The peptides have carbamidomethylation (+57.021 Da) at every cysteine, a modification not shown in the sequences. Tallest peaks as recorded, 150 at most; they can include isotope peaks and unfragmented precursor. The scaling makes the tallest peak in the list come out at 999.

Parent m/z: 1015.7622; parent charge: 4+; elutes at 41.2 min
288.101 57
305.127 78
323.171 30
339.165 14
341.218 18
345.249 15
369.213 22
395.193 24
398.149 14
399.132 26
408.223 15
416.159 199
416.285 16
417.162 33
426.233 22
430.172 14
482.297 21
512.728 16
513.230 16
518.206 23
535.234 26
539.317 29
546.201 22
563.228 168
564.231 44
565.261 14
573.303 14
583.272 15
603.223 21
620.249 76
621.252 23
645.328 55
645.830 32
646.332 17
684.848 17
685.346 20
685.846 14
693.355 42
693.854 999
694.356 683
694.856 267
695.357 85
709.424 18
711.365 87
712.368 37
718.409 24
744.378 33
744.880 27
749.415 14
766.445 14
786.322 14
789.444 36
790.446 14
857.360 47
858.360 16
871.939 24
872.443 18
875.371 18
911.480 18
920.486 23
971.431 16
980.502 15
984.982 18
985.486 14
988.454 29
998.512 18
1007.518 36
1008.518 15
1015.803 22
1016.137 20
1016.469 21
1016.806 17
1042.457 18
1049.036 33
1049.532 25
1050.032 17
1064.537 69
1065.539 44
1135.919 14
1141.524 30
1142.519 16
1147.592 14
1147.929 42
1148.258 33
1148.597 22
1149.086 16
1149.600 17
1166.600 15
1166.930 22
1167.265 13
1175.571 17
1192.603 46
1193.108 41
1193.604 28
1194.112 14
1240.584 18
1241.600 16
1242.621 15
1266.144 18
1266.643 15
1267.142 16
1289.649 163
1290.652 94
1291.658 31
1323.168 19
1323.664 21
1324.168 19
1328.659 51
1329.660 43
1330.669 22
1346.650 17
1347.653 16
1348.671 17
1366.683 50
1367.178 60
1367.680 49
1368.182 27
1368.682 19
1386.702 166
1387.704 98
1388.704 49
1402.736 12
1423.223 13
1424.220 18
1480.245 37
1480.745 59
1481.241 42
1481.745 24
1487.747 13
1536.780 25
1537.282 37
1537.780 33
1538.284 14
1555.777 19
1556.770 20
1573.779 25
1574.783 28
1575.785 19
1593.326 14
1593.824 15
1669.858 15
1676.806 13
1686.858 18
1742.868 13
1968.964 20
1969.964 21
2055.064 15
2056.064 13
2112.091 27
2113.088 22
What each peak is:
345.249,y3 +VVK
416.285,y4 +A
718.409,y7 +NST
789.444,y8 +A
920.486,y9 +M
1007.518,y10 +S
1064.537,y11 +G
1192.603,y12 +Q
1289.649,y13 +P
645.328,y13 2+
1386.702,y14 +P
693.854,y14 2+
1487.747,y15 +T
744.378,y15 2+
1574.783,y16 +S
1742.868,y18 +PA
871.939,y18 2+
1968.964,y20 +PE
984.982,y20 2+
1049.036,y21 2+ +K
1266.144,y25 2+
1323.168,y26 2+ +N
1366.683,y27 2+ +S
1423.223,y28 2+ +L
1480.245,y29 2+ +N
1536.780,y30 2+ +I
1593.326,y31 2+ +L
1147.592,y34 3+ +PSA
1166.600,y35 3+ +G
288.101,b2 +[+42.0106]-MN
416.159,b3 +Q
563.228,b4 +F
620.249,b5 +G
875.371,b8 +PSA
988.454,b9 +L
1328.659,b12 +INL
1676.806,b15 +SNF
1175.571,y12-NH3
684.848,y14-H2O 2+
685.346,y14-NH3 2+
1556.770,y16-H2O
398.149,b3-H2O
399.132,b3-NH3
546.201,b4-NH3
603.223,b5-NH3
786.322,b7-H2O
857.360,b8-H2O
971.431,b9-NH3
535.234,a4
323.171,int(PPQ)
341.218,int(LIN)
369.213,int(PSAL)
395.193,int(PEPA)
482.297,int(PSALI)
583.272,int(PEPAST)
417.162,b3 13C
564.231,b4 13C
621.252,b5 13C
645.830,y13 2+ 13C
646.332,y13 2+ 13C2
685.846,y14-NH3 2+ 13C
694.356,y14 2+ 13C
694.856,y14 2+ 13C2
695.357,y14 2+ 13C3
744.880,y15 2+ 13C
790.446,y8 13C
858.360,b8-H2O 13C
872.443,y18 2+ 13C
985.486,y20 2+ 13C
1008.518,y10 13C
1049.532,y21 2+ 13C
1050.032,y21 2+ 13C2
1065.539,y11 13C
1147.929,y34 3+ 13C
1148.258,y34 3+ 13C2
1148.597,y34 3+ 13C3
1166.930,y35 3+ 13C
1167.265,y35 3+ 13C2
1193.604,y12 13C
1266.643,y25 2+ 13C
1267.142,y25 2+ 13C2
1290.652,y13 13C
1291.658,y13 13C2
1323.664,y26 2+ 13C
1324.168,y26 2+ 13C2
1329.660,b12 13C
1330.669,b12 13C2
1367.178,y27 2+ 13C
1367.680,y27 2+ 13C2
1368.182,y27 2+ 13C3
1387.704,y14 13C
1388.704,y14 13C2
1480.745,y29 2+ 13C
1481.241,y29 2+ 13C2
1481.745,y29 2+ 13C3
1537.282,y30 2+ 13C
1537.780,y30 2+ 13C2
1538.284,y30 2+ 13C3
1575.785,y16 13C
1593.824,y31 2+ 13C
1969.964,y20 13C
First choice: [+42.0106]-MNQFGPSALINLSNFSSIKPEPASTPPQGSMANSTAVVK (0.99)
PTMs: acetylation on the N-terminus
Error: +2.8 ppm
From protein: Transcription initiation factor TFIID subunit 12 (TAF12, Q16514)
Observed mass: 4059.020 Da
Order taken from the database: M1-N2, P6-A8, S16-I18, P20-E21, P22-A23, N33-T35, V37-K39

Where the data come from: The sample is from Homo sapiens. Conditions of this sample: strain: HEK293T; material: cells. Cleavage enzyme: trypsin. Spectra were acquired by HCD fragmentation.